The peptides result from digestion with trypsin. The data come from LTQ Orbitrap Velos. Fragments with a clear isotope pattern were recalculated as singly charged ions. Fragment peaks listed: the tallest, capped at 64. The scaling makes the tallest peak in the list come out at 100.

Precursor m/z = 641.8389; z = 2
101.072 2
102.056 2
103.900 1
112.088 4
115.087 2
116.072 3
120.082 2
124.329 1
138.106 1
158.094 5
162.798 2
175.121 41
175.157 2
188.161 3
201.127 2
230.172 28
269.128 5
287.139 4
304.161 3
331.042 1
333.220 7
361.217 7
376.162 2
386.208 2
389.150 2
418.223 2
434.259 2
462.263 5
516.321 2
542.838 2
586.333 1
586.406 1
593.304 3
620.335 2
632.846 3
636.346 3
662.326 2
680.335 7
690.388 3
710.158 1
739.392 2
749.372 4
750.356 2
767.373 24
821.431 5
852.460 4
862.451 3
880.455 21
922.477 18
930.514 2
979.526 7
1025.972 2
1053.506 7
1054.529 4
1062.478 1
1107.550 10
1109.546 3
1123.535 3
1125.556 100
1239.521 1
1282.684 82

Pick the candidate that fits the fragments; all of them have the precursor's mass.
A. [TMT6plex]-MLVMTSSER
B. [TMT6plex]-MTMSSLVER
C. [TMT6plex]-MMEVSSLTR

B; [TMT6plex]-MTMSSLVER. Ion matches (b and y): 5 for A, 13 for B and 3 for C.

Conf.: 99%
Fragment matches:
m/z 175.121: y1 +R
m/z 304.161: y2 +E
m/z 516.321: y4 +LV
m/z 690.388: y6 +SS
m/z 821.431: y7 +M
m/z 922.477: y8 +T
m/z 361.217: b1 +[TMT6plex]-M
m/z 462.263: b2 +T
m/z 593.304: b3 +M
m/z 680.335: b4 +S
m/z 767.373: b5 +S
m/z 880.455: b6 +L
m/z 979.526: b7 +V
m/z 158.094: y1-NH3
m/z 287.139: y2-NH3
m/z 386.208: y3-NH3
m/z 586.333: y5-NH3
m/z 662.326: b4-H2O
m/z 749.372: b5-H2O
m/z 862.451: b6-H2O
m/z 333.220: a1
m/z 852.460: a6
m/z 632.846: prec-H2O²⁺
m/z 1282.684: prec
m/z 102.056: imm. E
m/z 112.088: imm. R-NH3
m/z 230.172: intact tag